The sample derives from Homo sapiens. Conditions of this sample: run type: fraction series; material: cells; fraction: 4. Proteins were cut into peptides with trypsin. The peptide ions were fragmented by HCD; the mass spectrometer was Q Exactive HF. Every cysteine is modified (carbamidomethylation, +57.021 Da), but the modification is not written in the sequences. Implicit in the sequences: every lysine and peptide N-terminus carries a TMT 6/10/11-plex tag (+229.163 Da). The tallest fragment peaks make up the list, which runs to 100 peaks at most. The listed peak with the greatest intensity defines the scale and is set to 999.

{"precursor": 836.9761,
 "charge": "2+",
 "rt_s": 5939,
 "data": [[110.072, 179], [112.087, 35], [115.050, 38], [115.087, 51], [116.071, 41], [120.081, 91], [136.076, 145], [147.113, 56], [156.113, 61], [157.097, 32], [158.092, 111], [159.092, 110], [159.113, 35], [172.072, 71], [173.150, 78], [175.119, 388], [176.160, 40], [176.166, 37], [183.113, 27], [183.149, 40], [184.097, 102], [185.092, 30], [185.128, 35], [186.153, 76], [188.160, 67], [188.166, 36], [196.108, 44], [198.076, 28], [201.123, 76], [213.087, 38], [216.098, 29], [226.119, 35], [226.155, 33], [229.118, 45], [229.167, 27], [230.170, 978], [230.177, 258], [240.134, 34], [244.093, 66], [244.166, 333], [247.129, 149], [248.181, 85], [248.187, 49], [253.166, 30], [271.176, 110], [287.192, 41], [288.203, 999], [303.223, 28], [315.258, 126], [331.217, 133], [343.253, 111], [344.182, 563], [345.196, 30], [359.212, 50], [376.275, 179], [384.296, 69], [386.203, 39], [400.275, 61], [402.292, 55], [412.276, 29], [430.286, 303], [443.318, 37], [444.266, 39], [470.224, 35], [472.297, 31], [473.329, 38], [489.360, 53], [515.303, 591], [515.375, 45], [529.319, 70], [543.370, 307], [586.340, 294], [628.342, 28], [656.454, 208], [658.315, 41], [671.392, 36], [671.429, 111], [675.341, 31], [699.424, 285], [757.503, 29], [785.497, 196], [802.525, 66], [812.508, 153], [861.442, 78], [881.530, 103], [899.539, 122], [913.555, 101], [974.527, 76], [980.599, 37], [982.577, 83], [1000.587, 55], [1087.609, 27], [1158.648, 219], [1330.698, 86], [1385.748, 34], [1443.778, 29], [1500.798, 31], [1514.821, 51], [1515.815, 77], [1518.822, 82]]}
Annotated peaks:
* 288.20 = y2
* 230.17 = intact tag
* 515.30 = b3
* 175.12 = y1
* 586.34 = b4
* 699.42 = b5
* 1158.65 = y11
* 812.51 = b6
* 315.26 = a1
* 899.54 = b7
* 158.09 = y1-NH3
* 343.25 = b1
* 671.43 = a5
* 271.18 = y2-NH3
* 881.53 = b7-H2O
* 1330.70 = y13
* 861.44 = y8
* 974.53 = y9
* 244.09 = int GDA
* 400.28 = b2
* 658.32 = y6-NH3
* 386.20 = y3-NH3
* 980.60 = b8-H2O
* 112.09 = Imm-R-NH3
* 1385.75 = b12
* 675.34 = y6
* 628.34 = y12-H2O++
* 1087.61 = y10
Likeliest peptide: LGDAILSVNGTDLR
Conf.: very high, 99%
Calculated monoisotopic mass: 1671.9358 Da | Explained intensity: 47% | Bond coverage: 10 of 13 | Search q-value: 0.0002 | Organism: Homo sapiens | Measured neutral mass: 1671.938 Da | Residues the ladder does not order: N9-D12